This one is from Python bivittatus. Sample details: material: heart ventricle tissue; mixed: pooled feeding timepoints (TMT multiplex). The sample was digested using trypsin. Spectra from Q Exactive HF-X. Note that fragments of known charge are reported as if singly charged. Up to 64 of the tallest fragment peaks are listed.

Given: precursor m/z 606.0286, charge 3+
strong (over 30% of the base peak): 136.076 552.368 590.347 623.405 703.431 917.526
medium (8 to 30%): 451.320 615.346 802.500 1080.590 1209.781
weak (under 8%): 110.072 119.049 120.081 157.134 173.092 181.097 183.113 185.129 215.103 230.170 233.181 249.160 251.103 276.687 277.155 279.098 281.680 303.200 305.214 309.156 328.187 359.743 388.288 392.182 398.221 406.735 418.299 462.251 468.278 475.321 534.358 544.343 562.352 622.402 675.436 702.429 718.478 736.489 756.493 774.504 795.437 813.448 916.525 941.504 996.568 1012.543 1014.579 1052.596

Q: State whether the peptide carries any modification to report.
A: Yes. Modification list: a TMTpro tag on the N-terminus and a TMTpro tag on K11.

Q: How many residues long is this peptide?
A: Peptide length = 11 residues.

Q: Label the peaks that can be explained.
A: 451.320 = y1 +K(+304.21), 552.368 = y2 +T, 276.687 = y2²⁺, 623.405 = y3 +A, 736.489 = y4 +I, 1014.579 = y6 +DY, 418.299 = b1 +(+304.21)-L, 475.321 = b2 +G, 590.347 = b3 +D, 703.431 = b4 +L, 802.500 = b5 +V, 917.526 = b6 +D, 1080.590 = b7 +Y, 534.358 = y2-H2O, 303.200 = y3-H2O²⁺, 718.478 = y4-H2O, 359.743 = y4-H2O²⁺, 996.568 = y6-H2O, 562.352 = a3, 675.436 = a4, 774.504 = a5, 1052.596 = a7, 157.134 = int(IA-CO), 173.092 = int(AT), 185.129 = int(IA), 215.103 = int(VD), 249.160 = int(YI-CO), 251.103 = int(DY-CO), 277.155 = int(YI), 279.098 = int(DY), 328.187 = int(DLV), 392.182 = int(DYI), 136.076 = immonium Y, 305.214 = cleaved tag

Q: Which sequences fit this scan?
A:
1. (+304.21)-LGDLVDYIATK(+304.21) 99%

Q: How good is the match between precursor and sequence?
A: Calculated m/z 606.0286 implies an error of 0.0 ppm.

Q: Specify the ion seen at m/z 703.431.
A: The ion b4 gives the peak at m/z 703.431; it corresponds to the first 4 residues (LGDL), charge 1+.

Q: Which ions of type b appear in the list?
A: b1, b2, b3, b4, b5, b6 and b7.

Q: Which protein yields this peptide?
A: Glutamine--tRNA ligase (QARS, A0A9F2WF58), residues 78 to 88.